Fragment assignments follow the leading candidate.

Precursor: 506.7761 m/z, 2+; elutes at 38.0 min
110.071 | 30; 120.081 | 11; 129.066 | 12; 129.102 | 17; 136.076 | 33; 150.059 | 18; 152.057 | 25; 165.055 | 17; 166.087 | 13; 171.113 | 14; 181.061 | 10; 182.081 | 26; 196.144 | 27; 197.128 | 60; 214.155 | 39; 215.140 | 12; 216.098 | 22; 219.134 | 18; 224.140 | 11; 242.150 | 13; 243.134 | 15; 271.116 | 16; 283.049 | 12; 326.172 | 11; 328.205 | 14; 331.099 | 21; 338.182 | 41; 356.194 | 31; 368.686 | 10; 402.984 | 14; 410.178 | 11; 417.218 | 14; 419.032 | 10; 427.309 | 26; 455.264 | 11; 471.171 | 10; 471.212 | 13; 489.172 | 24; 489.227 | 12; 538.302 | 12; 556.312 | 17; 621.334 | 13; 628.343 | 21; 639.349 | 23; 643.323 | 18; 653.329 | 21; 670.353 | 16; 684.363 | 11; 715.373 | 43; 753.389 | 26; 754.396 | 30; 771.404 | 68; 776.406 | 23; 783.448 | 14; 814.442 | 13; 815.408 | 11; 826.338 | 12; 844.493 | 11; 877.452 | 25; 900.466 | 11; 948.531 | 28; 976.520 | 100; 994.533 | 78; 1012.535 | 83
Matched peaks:
219.134 → y2
356.194 → y3
455.264 → y4
556.312 → y5
670.353 → y6
771.404 → y7
242.150 → b2
338.182 → y3-H2O
538.302 → y5-H2O
653.329 → y6-NH3
753.389 → y7-H2O
224.140 → b2-H2O
326.172 → b3-NH3
639.349 → b6-H2O
776.406 → b7-H2O
877.452 → b8-H2O
214.155 → a2
110.071 → imm. H
Proposed sequence: QLTNTVHTV
Confidence: 0.99
Mods: none; Mass error: +2.7 ppm; Explained intensity: 30%; Bond coverage: 6 of 8; Organism: Homo sapiens; Order not shown by the fragments: Q1-L2, T8-V9

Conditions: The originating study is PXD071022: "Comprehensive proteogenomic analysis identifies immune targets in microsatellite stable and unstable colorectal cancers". The sample was sourced from Homo sapiens. The sample: material: primary tumor tissue (rectum); clinical group: rectum adenocarcinoma; extract: HLA class I peptides (W6/32 immunoprecipitation). Enzyme: none (no digestion step). The experiment used Orbitrap Ascend as its mass spectrometer.